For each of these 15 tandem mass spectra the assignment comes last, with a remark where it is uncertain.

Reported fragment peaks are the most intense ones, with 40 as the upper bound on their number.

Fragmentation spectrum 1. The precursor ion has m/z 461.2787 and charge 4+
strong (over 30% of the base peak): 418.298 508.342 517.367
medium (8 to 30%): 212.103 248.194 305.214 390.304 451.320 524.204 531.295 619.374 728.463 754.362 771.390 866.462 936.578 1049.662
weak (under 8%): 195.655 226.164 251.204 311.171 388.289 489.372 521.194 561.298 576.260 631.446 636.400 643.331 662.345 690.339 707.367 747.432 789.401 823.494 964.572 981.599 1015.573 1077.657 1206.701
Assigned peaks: 451.320 y1; 226.164 y1++; 508.342 y2; 636.400 y3; 789.401 y4; 1015.573 y6; 418.298 b1; 517.367 b2; 728.463 b4; 1206.701 b8; 619.374 y3-NH3; 771.390 y4-H2O; 390.304 a1; 489.372 a2; 212.103 int. PN; 311.171 int. VPN; 690.339 int. PNVLLE(+23.96); 305.214 cleaved tag
Proposed sequence: (+304.21)-IVPNVLLEQGK(+304.21), carrying an aluminium ion in place of three protons (+23.958 Da) at an undetermined site [probable, 90%]

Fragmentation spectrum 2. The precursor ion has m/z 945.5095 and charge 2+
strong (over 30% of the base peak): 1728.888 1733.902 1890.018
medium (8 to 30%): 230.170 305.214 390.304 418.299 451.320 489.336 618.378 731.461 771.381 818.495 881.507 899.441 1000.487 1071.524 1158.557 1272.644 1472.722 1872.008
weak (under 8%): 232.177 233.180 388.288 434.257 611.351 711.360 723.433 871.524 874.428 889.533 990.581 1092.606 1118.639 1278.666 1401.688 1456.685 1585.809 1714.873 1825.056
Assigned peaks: 451.320 y1; 611.351 y2; 771.381 y3; 899.441 y4; 1000.487 y5; 1071.524 y6; 1158.557 y7; 418.299 b1; 489.336 b2; 618.378 b3; 731.461 b4; 818.495 b5; 889.533 b6; 990.581 b7; 1118.639 b8; 1278.666 b9; 871.524 b6-H2O; 390.304 a1; 305.214 cleaved tag
Proposed sequence: (+304.21)-IAELSATQC(+57.02)C(+57.02)K(+304.21) isolated at M+1 [confident, 99%]
PTMs: a TMTpro tag on the N-terminus, carbamidomethylation on C9, carbamidomethylation on C10 and a TMTpro tag on K11; Backbone bonds with an ion: 10 of 10; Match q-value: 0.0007; Stretches of unproven order: none

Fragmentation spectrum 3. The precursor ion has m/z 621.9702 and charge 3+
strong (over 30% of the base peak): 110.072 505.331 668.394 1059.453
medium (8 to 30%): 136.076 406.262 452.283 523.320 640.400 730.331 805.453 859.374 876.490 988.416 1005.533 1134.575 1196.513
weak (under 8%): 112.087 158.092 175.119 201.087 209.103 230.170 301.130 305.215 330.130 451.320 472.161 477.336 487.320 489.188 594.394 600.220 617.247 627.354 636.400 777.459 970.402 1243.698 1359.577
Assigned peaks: 175.119 y1; 489.188 y4; 617.247 y5; 730.331 y6; 859.374 y7; 988.416 y8; 1059.453 y9; 1196.513 y10; 1359.577 y11; 406.262 b1; 505.331 b2; 668.394 b3; 805.453 b4; 876.490 b5; 1005.533 b6; 1134.575 b7; 158.092 y1-NH3; 472.161 y4-NH3; 600.220 y5-NH3; 970.402 y8-H2O; 487.320 b2-H2O; 477.336 a2; 640.400 a3; 777.459 a4; 201.087 int. AE; 209.103 int. HA; 301.130 int. YH; 330.130 int. AEE; 110.072 Imm-H; 112.087 Imm-R-NH3; 136.076 Imm-Y; 305.215 cleaved tag
Proposed sequence: (+304.21)-TVYHAEEIQC(+57.02)N(-17.03)GR [likely, 75%]

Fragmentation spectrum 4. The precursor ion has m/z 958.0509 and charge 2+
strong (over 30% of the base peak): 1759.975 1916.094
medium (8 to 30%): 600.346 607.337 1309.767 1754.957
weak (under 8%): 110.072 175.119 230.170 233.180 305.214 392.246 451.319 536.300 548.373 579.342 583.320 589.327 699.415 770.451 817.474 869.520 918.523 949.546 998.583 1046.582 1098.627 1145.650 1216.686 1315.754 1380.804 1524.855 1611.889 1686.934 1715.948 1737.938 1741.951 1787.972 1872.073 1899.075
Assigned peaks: 175.119 y1; 600.346 y5; 699.415 y6; 770.451 y7; 869.520 y8; 1098.627 y10; 392.246 b1; 536.300 b3; 607.337 b4; 817.474 b6; 918.523 b7; 1046.582 b8; 1145.650 b9; 1216.686 b10; 1315.754 b11; 583.320 y5-NH3; 589.327 b4-H2O; 579.342 a4; 949.546 p-NH3++; 305.214 cleaved tag
Proposed sequence: (+304.21)-SGSAPLTQVAVPVTQR [confident, 99%]
PTMs: a TMTpro tag on the N-terminus; Mass error: +0.7 ppm; Backbone bonds with an ion: 10 of 15; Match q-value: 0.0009; Stretches of unproven order: G2-S3, P5-L6, P12-Q15

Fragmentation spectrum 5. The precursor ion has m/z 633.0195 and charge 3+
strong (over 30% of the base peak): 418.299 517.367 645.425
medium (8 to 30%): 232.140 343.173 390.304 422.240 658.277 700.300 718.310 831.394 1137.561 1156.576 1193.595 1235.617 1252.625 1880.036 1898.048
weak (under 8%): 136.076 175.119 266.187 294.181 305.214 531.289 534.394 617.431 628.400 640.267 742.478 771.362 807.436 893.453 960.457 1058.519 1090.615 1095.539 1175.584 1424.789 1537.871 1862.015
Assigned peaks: 175.119 y1; 232.140 y2; 718.310 y6; 831.394 y7; 1058.519 y9; 1252.625 y11; 418.299 b1; 517.367 b2; 645.425 b3; 742.478 b4; 700.300 y6-H2O; 1137.561 y10-H2O; 628.400 b3-NH3; 390.304 a1; 617.431 a3; 294.181 int. PPV; 422.240 int. VQPP; 136.076 Imm-Y; 305.214 cleaved tag
Proposed sequence: (+304.21)-LVQPPVQIYGLEGR plus an aluminium ion in place of three protons (+23.958 Da), site not determined [probable, 90%]

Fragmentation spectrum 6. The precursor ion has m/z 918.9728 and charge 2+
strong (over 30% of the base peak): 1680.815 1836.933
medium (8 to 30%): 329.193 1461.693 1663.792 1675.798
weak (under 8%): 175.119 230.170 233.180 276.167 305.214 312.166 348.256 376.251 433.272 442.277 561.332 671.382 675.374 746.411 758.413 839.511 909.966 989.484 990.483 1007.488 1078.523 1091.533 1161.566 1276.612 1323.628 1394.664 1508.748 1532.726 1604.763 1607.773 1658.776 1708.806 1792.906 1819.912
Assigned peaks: 175.119 y1; 329.193 y3; 442.277 y4; 671.382 y7; 758.413 y8; 989.484 y10; 1161.566 y12; 376.251 b1; 433.272 b2; 561.332 b3; 675.374 b4; 746.411 b5; 1007.488 b7; 1078.523 b8; 1323.628 b11; 1394.664 b12; 312.166 y3-NH3; 348.256 a1; 305.214 cleaved tag; 990.483 y10 isotope
Proposed sequence: (+304.21)-AGQNATC(+57.02)ASGTALPGR isolated at M+1 [confident, 99%]
PTMs: a TMTpro tag on the N-terminus and carbamidomethylation on C7; Backbone bonds with an ion: 13 of 15; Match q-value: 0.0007; Stretches of unproven order: G10-T11, P14-G15

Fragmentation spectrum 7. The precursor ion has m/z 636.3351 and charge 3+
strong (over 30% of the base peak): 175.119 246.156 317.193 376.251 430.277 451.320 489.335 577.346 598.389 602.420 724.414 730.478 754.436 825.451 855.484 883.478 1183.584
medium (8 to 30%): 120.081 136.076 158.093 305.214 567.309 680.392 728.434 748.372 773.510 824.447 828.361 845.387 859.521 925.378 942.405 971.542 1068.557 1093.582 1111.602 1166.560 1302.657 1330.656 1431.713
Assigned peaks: 175.119 y1; 246.156 y2; 317.193 y3; 430.277 y4; 577.346 y5; 724.414 y6; 376.251 b1; 489.335 b2; 602.420 b3; 730.478 b4; 883.478 b5; 1068.557 b7; 1183.584 b8; 1330.656 b9; 158.093 y1-NH3; 1166.560 b8-NH3; 855.484 a5; 1302.657 a9; 120.081 Imm-F; 305.214 cleaved tag
Proposed sequence: (+304.21)-ALLQEANDFFIAAR with an aluminium ion in place of three protons (+23.958 Da) (unlocalised) [probable, 90%]

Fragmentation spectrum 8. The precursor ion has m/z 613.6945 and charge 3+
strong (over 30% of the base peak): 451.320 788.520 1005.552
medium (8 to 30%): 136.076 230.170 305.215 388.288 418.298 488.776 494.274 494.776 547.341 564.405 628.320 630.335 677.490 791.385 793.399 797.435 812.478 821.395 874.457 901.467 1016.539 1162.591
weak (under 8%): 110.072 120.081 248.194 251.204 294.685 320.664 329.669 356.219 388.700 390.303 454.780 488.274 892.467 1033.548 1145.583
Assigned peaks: 451.320 y1; 564.405 y2; 677.490 y3; 418.298 b1; 821.395 b4; 1033.548 b6; 1162.591 b7; 788.520 y4-H2O; 390.303 a1; 630.335 a3; 793.399 a4; 1005.552 a6; 356.219 int. IEL; 136.076 Imm-Y; 305.215 cleaved tag
Proposed sequence: (+304.21)-IESYVIELLK(+304.21), carrying an aluminium ion in place of three protons (+23.958 Da) at an undetermined site [probable, 90%]

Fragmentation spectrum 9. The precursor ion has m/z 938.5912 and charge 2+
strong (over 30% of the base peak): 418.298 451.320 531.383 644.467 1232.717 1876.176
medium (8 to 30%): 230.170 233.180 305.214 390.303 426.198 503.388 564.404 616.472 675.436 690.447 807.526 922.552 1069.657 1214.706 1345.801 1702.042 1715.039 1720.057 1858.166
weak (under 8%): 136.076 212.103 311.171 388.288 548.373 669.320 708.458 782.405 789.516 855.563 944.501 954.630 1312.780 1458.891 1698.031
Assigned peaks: none
Proposed sequence: unassigned

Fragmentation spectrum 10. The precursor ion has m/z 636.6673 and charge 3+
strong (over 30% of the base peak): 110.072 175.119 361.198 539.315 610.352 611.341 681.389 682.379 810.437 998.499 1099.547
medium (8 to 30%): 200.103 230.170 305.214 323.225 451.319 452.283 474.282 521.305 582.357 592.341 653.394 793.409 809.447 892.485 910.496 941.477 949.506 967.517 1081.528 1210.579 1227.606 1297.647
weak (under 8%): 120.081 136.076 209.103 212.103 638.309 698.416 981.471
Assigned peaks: 175.119 y1; 361.198 y2; 474.282 y3; 611.341 y4; 682.379 y5; 810.437 y6; 941.477 y7; 998.499 y8; 1099.547 y9; 1227.606 y10; 452.283 b1; 539.315 b2; 610.352 b3; 681.389 b4; 809.447 b5; 910.496 b6; 967.517 b7; 1297.647 b10; 793.409 y6-NH3; 981.471 y8-NH3; 1210.579 y10-NH3; 521.305 b2-H2O; 592.341 b3-H2O; 892.485 b6-H2O; 949.506 b7-H2O; 1081.528 b8-NH3; 582.357 a3; 653.394 a4; 200.103 int. AQ; 209.103 int. AH; 110.072 Imm-H; 120.081 Imm-F; 305.214 cleaved tag
Proposed sequence: (+304.21)-FSAAQTGMQAHIWR [confident, 99%]
PTMs: a TMTpro tag on the N-terminus; Mass error: +0.2 ppm; Backbone bonds with an ion: 13 of 13; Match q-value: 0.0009; Stretches of unproven order: none

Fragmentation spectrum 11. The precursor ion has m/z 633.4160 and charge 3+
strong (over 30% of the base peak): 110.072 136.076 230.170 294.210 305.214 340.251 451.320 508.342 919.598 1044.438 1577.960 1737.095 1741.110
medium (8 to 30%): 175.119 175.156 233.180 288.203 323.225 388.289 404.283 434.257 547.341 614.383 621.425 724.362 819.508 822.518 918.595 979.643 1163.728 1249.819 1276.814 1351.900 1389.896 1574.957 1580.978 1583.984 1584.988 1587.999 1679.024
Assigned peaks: 451.320 y1; 508.342 y2; 621.425 y3; 918.595 y6; 434.257 b1; 547.341 b2; 979.643 b3; 1163.728 b5; 1276.814 b6; 1389.896 b7; 305.214 cleaved tag; 919.598 y6 isotope
Proposed sequence: (+304.21)-EIK(+304.21)PSLIGK(+304.21) isolated at M+1 [confident, 99%]
PTMs: a TMTpro tag on the N-terminus, a TMTpro tag on K3 and a TMTpro tag on K9; Backbone bonds with an ion: 7 of 8; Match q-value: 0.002; Stretches of unproven order: P4-S5

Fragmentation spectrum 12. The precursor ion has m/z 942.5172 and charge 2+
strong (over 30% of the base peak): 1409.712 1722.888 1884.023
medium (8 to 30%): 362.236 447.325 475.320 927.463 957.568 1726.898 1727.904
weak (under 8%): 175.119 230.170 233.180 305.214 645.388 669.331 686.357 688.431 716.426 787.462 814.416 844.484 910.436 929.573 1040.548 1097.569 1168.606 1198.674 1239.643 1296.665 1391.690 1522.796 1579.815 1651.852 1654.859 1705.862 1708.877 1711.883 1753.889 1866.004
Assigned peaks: 175.119 y1; 686.357 y7; 814.416 y9; 927.463 y10; 1040.548 y11; 1097.569 y12; 1168.606 y13; 1239.643 y14; 1296.665 y15; 1409.712 y16; 1522.796 y17; 362.236 b1; 475.320 b2; 645.388 b4; 716.426 b5; 787.462 b6; 844.484 b7; 957.568 b8; 1198.674 b11; 669.331 y7-NH3; 910.436 y10-NH3; 447.325 a2; 688.431 a5; 929.573 a8; 1884.023 p; 305.214 cleaved tag
Proposed sequence: (+304.21)-GLP(+15.99)GAAGIP(+15.99)GAP(+15.99)GLGGNR [likely, 75%]

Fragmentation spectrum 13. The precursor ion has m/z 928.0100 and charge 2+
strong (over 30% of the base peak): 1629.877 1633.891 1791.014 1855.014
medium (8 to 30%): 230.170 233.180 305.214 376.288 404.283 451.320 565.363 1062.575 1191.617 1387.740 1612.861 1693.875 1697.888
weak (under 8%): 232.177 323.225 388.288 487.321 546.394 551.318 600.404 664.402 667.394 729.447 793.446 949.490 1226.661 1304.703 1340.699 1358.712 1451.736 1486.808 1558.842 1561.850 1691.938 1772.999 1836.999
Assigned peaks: 451.320 y1; 565.363 y2; 949.490 y6; 1062.575 y7; 1191.617 y8; 1304.703 y9; 1451.736 y10; 404.283 b1; 551.318 b2; 664.402 b3; 793.446 b4; 1387.740 y10-CH4SO; 487.321 b2-CH4SO; 600.404 b3-CH4SO; 729.447 b4-CH4SO; 1226.661 b9-CH4SO; 1340.699 b10-CH4SO; 376.288 a1; 1855.014 p; 305.214 cleaved tag
Proposed sequence: (+304.21)-VM(+15.99)IELD(-18.01)GTENK(+304.21) [possible, 40%] / (+304.21)-VM(+15.99)IELDGT(-18.01)ENK(+304.21) [unlikely, 30%] / (+304.21)-VM(+15.99)IELDGTE(-18.01)NK(+304.21) [unlikely, 15%]
Too few site-determining ions to place the modification firmly.

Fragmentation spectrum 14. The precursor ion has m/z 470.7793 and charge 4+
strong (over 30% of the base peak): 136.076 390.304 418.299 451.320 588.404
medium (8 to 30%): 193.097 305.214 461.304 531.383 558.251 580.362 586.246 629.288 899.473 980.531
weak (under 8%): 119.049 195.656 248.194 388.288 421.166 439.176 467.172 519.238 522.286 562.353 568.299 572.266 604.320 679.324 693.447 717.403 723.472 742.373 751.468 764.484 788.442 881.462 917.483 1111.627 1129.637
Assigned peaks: 451.320 y1; 580.362 y2; 693.447 y3; 764.484 y4; 917.483 y5; 1129.637 y7; 418.299 b1; 531.383 b2; 588.404 b3; 751.468 b4; 562.353 y2-H2O; 899.473 y5-H2O; 1111.627 y7-H2O; 390.304 a1; 723.472 a4; 467.172 int. E(+23.96)ALE; 136.076 Imm-Y; 305.214 cleaved tag
Proposed sequence: (+304.21)-IIGYLVEALEK(+304.21), carrying an aluminium ion in place of three protons (+23.958 Da) at an undetermined site [probable, 90%]

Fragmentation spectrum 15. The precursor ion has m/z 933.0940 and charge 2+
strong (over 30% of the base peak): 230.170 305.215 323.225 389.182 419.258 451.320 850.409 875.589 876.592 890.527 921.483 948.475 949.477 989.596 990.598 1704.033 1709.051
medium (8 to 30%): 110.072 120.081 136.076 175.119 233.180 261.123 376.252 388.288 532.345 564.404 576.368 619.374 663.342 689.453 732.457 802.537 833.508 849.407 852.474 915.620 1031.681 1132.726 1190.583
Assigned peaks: 451.320 y1; 564.404 y2; 875.589 y5; 1031.681 y7; 1132.726 y8; 419.258 b1; 532.345 b2; 619.374 b3; 732.457 b4; 833.508 b5; 890.527 b6; 989.596 b7; 305.215 cleaved tag; 876.592 y5 isotope; 990.598 b7 isotope
Proposed sequence: (+304.21)-NLSLTGVPTLLK(+304.21) isolated at M+1 [confident, 99%]
PTMs: a TMTpro tag on the N-terminus and a TMTpro tag on K12; Backbone bonds with an ion: 9 of 11; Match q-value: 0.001; Stretches of unproven order: P8-L10

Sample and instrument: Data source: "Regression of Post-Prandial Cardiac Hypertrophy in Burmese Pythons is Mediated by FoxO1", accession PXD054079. The material is from Python bivittatus. Protein digestion was performed with trypsin. The instrument used was Q Exactive HF-X. Charge deconvolution was applied to those fragments whose charge was readable.